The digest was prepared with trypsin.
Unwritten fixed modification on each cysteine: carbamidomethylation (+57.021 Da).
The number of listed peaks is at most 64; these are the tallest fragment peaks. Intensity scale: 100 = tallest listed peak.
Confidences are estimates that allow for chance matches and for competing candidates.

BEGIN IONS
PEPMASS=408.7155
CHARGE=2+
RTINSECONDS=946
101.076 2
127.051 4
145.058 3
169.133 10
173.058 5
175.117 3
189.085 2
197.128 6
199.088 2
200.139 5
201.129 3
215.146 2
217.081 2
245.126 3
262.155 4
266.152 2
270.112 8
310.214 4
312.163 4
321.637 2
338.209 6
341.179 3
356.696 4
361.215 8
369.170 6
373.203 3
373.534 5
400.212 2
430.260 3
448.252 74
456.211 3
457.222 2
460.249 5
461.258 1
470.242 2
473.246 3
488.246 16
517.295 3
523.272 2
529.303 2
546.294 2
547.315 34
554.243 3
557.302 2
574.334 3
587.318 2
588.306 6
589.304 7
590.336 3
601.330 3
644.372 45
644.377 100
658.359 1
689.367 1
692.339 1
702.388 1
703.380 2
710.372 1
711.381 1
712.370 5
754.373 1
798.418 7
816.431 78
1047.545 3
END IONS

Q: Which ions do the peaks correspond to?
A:
- 145.058: a2+
- 173.058: b2+
- 175.117: y1+
- 245.126: y2-NH3+
- 262.155: y2+
- 270.112: b3+
- 341.179: a4+
- 361.215: y3+
- 369.170: b4+
- 448.252: y4+
- 456.211: b5+
- 529.303: y5-H2O+
- 547.315: y5+
- 644.372: y6+

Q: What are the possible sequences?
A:
  GDPVSVSR | 0.90

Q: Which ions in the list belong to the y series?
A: y1, y2, y3, y4, y5 and y6.

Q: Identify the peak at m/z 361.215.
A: Assignment for m/z 361.215: y3+, i.e. the last 3 residues (VSR), charge 1+.